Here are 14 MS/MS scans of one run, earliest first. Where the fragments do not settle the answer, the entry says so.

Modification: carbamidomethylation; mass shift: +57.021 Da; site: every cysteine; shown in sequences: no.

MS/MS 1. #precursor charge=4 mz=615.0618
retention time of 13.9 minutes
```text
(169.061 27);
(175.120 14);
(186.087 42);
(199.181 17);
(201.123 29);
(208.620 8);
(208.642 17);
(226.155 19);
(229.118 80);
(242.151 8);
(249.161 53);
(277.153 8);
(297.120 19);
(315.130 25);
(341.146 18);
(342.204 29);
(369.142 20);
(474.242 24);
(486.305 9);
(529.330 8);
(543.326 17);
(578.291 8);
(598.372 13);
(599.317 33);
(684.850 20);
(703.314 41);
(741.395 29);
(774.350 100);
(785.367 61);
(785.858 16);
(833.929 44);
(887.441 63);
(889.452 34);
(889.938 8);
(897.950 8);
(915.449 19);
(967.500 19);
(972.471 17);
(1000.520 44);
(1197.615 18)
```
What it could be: not identified
Precursor neutral mass: 2456.218 Da

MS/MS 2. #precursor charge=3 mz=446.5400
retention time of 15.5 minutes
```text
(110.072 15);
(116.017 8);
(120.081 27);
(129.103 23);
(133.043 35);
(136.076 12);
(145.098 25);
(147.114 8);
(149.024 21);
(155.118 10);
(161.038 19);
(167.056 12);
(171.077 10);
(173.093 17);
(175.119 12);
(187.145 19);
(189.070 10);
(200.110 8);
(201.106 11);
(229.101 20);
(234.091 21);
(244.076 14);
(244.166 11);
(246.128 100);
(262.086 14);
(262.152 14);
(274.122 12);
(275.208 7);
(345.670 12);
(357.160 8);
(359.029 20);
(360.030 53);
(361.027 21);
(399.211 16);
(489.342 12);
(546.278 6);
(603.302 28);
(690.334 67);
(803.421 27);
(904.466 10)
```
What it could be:
1. CICTLSGFHSR (confidence 99%)
PTMs: only the fixed ones | Precursor error: -2.6 ppm | Explained intensity: 55% | Precursor neutral mass: 1336.598 Da | Order not shown by the fragments: C1-I2
Matched peaks: immonium H = 110.072, immonium F = 120.081, a1 = 133.043, y1 = 175.119, y3²⁺ = 200.110, internal-CT-CO = 234.091, internal-CT-H2O = 244.076, a2 = 246.128, internal-CT = 262.086, y2 = 262.152, b2 = 274.122, y6²⁺ = 345.670, y3 = 399.211, y4 = 546.278, y5 = 603.302, y6 = 690.334, y7 = 803.421, y8 = 904.466

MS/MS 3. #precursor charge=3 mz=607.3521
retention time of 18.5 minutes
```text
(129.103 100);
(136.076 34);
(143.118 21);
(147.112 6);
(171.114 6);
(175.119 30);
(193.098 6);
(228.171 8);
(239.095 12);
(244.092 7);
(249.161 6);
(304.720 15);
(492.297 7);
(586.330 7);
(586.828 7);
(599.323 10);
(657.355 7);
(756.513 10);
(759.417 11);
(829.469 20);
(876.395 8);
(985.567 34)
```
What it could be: no reliable match
Precursor neutral mass: 1819.034 Da

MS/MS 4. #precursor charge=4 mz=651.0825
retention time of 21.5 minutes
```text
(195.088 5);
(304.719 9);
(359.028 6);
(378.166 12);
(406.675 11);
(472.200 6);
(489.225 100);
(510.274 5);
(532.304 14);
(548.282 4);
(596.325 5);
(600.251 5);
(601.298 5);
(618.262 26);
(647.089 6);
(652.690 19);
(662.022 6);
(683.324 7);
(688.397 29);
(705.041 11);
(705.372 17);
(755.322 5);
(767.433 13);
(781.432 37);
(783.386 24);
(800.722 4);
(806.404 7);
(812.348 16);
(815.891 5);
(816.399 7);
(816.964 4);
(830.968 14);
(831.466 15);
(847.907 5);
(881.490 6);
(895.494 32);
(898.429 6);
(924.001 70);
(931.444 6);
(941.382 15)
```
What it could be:
1. AIPPRSIRGDQIAWVEGHEPGCR (confidence 90%)
PTMs: only the fixed ones | Precursor error: -0.8 ppm | Explained intensity: 76% | Precursor neutral mass: 2600.301 Da | Order not shown by the fragments: A1-I2, P3-D10, I12-A13, P20-R23
Matched peaks: internal-GH = 195.088, y6²⁺ = 378.166, y7²⁺ = 406.675, y4-NH3 = 472.200, y4 = 489.225, b10²⁺ = 532.304, b11²⁺ = 596.325, y5-H2O = 600.251, y5 = 618.262, b18³⁺ = 662.022, b13²⁺ = 688.397, b19³⁺ = 705.041, b19³⁺ isotope = 705.372, y6 = 755.322, b14²⁺ = 781.432, y21³⁺ = 806.404, y7 = 812.348, b15²⁺ = 830.968, b15²⁺ isotope = 831.466, b16²⁺ = 895.494, b17²⁺ = 924.001, y8 = 941.382

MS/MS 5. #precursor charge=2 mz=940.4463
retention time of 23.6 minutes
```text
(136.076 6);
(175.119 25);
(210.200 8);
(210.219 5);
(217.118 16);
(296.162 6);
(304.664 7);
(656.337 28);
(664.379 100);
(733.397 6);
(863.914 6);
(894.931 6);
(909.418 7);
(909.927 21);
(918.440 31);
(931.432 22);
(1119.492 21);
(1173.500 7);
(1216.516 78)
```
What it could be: no peptide assigned
Precursor neutral mass: 1878.878 Da

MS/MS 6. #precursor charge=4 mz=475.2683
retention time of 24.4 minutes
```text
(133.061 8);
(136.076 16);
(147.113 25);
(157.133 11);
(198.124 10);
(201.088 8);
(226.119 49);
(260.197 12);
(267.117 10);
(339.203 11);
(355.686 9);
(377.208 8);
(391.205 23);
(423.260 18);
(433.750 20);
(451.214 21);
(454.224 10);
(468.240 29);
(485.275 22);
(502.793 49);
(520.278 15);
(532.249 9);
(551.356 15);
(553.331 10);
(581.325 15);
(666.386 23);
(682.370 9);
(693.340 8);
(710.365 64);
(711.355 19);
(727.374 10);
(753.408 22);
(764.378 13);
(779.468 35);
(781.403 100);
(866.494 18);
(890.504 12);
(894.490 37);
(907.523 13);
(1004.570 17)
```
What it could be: no peptide assigned
Precursor neutral mass: 1897.044 Da

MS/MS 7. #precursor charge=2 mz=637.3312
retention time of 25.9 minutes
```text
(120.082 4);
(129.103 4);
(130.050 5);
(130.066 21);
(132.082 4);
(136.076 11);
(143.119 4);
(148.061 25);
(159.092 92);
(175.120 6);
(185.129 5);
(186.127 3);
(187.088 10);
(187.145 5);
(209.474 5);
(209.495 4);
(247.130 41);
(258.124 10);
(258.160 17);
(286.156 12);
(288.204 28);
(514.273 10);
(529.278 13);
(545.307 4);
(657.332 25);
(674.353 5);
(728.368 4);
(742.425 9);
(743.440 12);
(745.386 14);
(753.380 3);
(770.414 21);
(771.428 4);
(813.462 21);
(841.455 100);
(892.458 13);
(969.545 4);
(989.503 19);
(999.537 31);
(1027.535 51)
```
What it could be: unidentified
Precursor neutral mass: 1272.648 Da

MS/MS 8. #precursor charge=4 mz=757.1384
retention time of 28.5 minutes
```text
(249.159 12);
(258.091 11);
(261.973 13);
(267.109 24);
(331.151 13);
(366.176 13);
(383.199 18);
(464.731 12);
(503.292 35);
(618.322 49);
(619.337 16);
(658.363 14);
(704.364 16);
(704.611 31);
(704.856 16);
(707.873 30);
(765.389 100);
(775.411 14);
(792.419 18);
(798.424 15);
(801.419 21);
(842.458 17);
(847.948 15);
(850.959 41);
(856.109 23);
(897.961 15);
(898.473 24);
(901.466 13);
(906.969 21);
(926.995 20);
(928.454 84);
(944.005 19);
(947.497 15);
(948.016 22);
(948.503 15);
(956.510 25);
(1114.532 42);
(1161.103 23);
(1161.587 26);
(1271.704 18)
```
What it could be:
1. NPHEVKPAYATRYAITVWYFDAKER (confidence 90%)
PTMs: none | Precursor error: -0.0 ppm | Explained intensity: 53% | Precursor neutral mass: 3024.524 Da | Order not shown by the fragments: N1-P2, H3-T16, A22-R25
Matched peaks: internal-HE = 267.109, b3-H2O = 331.151, internal-HEV = 366.176, y6²⁺ = 383.199, y7²⁺ = 464.731, y4 = 503.292, y5 = 618.322, y23⁴⁺ = 704.364, y23⁴⁺ isotope = 704.611, y23⁴⁺ 2nd isotope = 704.856, y6 = 765.389, b16²⁺ = 906.969, y7 = 928.454, b17-H2O²⁺ = 947.497, b17²⁺ = 956.510, y8 = 1114.532

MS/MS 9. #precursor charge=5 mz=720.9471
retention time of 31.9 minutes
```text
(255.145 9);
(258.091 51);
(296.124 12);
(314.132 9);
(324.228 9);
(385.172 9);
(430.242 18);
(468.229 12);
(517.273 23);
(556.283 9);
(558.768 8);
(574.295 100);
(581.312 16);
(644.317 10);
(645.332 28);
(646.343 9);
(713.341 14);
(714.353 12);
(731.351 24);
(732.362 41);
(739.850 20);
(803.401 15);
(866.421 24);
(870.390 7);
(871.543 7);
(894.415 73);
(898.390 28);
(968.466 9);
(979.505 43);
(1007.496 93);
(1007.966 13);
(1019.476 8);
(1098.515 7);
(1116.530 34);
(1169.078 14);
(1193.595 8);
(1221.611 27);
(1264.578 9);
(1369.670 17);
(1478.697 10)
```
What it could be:
1. ARMGVESYLPCPLLPSYHCPGVPSEASAGSGTPR (confidence 90%)
PTMs: only the fixed ones | Precursor error: +0.9 ppm | Explained intensity: 83% | Precursor neutral mass: 3599.699 Da | Order not shown by the fragments: A1-E6, P10-C11, P12-C19, P20-V22, S24-E25, G31-R34
Matched peaks: y2-NH3 = 255.145, internal-PC = 258.091, internal-PLL = 324.228, internal-PSEA = 385.172, y4 = 430.242, internal-LPCP = 468.229, y5 = 517.273, y6-H2O = 556.283, y12²⁺ = 558.768, y6 = 574.295, internal-PCPLL = 581.312, b6 = 644.317, y7 = 645.332, b7-H2O = 713.341, y8-H2O = 714.353, b7 = 731.351, y8 = 732.362, y9 = 803.401, a8 = 866.421, b8 = 894.415, a9 = 979.505, b9 = 1007.496, y11 = 1019.476, y12-H2O = 1098.515, y12 = 1116.530, y23²⁺ = 1169.078, b11 = 1264.578, y15 = 1369.670, b27²⁺ = 1478.697

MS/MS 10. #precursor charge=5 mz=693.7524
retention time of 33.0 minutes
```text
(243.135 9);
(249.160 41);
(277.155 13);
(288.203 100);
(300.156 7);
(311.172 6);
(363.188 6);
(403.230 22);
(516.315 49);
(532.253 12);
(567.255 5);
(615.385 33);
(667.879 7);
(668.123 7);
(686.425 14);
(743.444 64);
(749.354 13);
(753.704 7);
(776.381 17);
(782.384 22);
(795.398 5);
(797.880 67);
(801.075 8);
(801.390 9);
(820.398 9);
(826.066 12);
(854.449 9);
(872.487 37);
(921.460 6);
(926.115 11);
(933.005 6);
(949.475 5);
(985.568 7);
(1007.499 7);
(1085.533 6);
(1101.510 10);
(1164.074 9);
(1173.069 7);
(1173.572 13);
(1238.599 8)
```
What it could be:
1. ATKSPEEGAETPVYLALLPPDAEGPHGQFVSEK (confidence 60%)
Precursor neutral mass: 3463.726 Da
Matched peaks: y3 = 363.188, y15³⁺ = 532.253, y14²⁺ = 749.354, y15²⁺ = 797.880, y10 = 1085.533, b11 = 1101.510

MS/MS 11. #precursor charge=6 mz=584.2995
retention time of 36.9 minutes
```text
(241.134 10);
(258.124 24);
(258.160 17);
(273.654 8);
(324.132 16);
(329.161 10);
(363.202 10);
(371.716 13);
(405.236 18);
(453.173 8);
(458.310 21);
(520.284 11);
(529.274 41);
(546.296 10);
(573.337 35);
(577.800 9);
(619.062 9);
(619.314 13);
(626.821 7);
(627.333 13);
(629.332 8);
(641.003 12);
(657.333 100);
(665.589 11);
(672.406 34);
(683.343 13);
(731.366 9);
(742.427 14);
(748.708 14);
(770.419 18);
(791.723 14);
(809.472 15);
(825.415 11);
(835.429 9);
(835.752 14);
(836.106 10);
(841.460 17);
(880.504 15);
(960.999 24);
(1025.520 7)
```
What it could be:
1. SIRGDQIAWVEGHEPGCRSIGALMAHVDAVIR (confidence 90%)
PTMs: only the fixed ones | Precursor error: -0.9 ppm | Explained intensity: 59% | Precursor neutral mass: 3499.753 Da | Order not shown by the fragments: S1-D5, V10-M24, A29-R32
Matched peaks: internal-AW = 258.124, internal-EGH = 324.132, internal-RGD = 329.161, y7²⁺ = 405.236, internal-EGHE = 453.173, y4 = 458.310, b5 = 529.274, y5 = 573.337, b6 = 657.333, y6 = 672.406, a7 = 742.427, b7 = 770.419, y7 = 809.472, y23³⁺ = 825.415, b8 = 841.460, y8 = 880.504

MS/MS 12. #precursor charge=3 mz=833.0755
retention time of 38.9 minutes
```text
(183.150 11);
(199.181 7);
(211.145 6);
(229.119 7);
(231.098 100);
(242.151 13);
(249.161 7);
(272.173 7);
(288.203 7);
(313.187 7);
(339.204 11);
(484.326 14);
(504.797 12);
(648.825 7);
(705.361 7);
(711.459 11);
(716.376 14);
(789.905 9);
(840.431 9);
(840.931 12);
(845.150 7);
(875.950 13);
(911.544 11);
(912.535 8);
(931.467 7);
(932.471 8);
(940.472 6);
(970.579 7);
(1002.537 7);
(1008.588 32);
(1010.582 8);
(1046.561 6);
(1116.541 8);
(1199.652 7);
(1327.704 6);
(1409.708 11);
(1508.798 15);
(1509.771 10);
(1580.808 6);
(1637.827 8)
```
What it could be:
1. VAAAMENPNLREIVEQCVLEPD (confidence 90%)
PTMs: only the fixed ones | Precursor error: +2.3 ppm | Explained intensity: 36% | Precursor neutral mass: 2496.205 Da | Order not shown by the fragments: V1-A3, M5-E12, Q16-E20, P21-D22
Matched peaks: y2 = 231.098, b3 = 242.151, b4 = 313.187, b12²⁺ = 648.825, b13²⁺ = 705.361, b13 = 1409.708, b14 = 1508.798, b15 = 1637.827

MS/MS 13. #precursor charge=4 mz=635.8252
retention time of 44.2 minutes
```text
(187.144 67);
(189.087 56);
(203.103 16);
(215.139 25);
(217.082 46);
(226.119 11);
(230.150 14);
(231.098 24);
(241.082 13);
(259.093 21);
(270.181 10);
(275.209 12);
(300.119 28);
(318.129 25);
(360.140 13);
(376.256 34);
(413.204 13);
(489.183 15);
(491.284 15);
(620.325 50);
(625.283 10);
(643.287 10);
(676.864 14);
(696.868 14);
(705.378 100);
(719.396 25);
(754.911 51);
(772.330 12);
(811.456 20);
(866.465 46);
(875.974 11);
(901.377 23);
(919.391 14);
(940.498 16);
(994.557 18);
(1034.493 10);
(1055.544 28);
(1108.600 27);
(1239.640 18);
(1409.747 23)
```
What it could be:
1. SETITEEELVGLMNKFVEDTKK (confidence 99%)
PTMs: none | Precursor error: -0.4 ppm | Explained intensity: 96% | Precursor neutral mass: 2539.272 Da | Order not shown by the fragments: S1-E2, T5-E6
Matched peaks: internal-TI-CO = 187.144, a2 = 189.087, internal-ET-CO = 203.103, internal-TI = 215.139, b2 = 217.082, internal-TK = 230.150, internal-ET = 231.098, internal-EE-H2O = 241.082, internal-EE = 259.093, internal-LVG = 270.181, y2 = 275.209, b3-H2O = 300.119, b3 = 318.129, internal-TEE = 360.140, y3 = 376.256, b4-H2O = 413.204, internal-TEEE = 489.183, y4 = 491.284, y5 = 620.325, y11²⁺ = 676.864, y12-NH3²⁺ = 696.868, y12²⁺ = 705.378, y6 = 719.396, y13²⁺ = 754.911, b7-H2O = 772.330, y14²⁺ = 811.456, y7 = 866.465, y15²⁺ = 875.974, b8-H2O = 901.377, b8 = 919.391, y16²⁺ = 940.498, y8 = 994.557, y18²⁺ = 1055.544, y9 = 1108.600, y10 = 1239.640, y12 = 1409.747

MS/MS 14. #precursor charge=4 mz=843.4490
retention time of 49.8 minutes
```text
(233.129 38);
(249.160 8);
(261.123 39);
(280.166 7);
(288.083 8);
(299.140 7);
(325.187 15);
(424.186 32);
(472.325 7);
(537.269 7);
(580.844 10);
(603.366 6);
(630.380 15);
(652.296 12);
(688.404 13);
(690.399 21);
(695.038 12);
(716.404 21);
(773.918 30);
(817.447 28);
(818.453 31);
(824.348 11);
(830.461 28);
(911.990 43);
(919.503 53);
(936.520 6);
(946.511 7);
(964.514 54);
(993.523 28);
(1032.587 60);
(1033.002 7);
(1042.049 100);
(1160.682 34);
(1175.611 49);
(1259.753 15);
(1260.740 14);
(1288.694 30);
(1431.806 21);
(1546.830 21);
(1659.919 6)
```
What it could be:
1. KFELGLEFPNLPYYIDGDVKLTQSMAIIR (confidence 99%)
PTMs: none | Precursor error: -0.4 ppm | Explained intensity: 94% | Precursor neutral mass: 3369.767 Da | Order not shown by the fragments: K1-L6, P9-N10, G17-D18, A26-R29
Matched peaks: internal-PY-CO = 233.129, internal-PY = 261.123, internal-DGD = 288.083, internal-PNL = 325.187, internal-PYY = 424.186, y4 = 472.325, internal-LPYY = 537.269, y10²⁺ = 580.844, y5 = 603.366, y11²⁺ = 630.380, internal-PYYID = 652.296, b6 = 688.404, y6 = 690.399, y18³⁺ = 695.038, y13²⁺ = 716.404, y14²⁺ = 773.918, b7 = 817.447, y7 = 818.453, y15²⁺ = 830.461, y16²⁺ = 911.990, y8 = 919.503, a8 = 936.520, b8-H2O = 946.511, b8 = 964.514, y17²⁺ = 993.523, y9 = 1032.587, y18²⁺ = 1042.049, y10 = 1160.682, b10 = 1175.611, y11 = 1259.753, b11 = 1288.694, y13 = 1431.806, y14 = 1546.830, y15 = 1659.919

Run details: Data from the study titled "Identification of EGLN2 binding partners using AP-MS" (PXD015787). Taxonomy: Homo sapiens. The study seeks substrates of the prolyl hydroxylase EglN2 in triple negative breast cancer by trapping enzyme-substrate complexes with DMOG (plus hypoxia) treatment. GST-control or GST-EglN2 pull-downs from HIF-1α-depleted breast cancer cells, under normoxia or hypoxia + DMOG, were analysed by LC-MS/MS to find binding partners. Conditions of this sample: material: cell lysate GST pull-down; extract: GST affinity purification, tryptic peptides. Protein digestion was performed with trypsin. Setup: Q Exactive, HCD.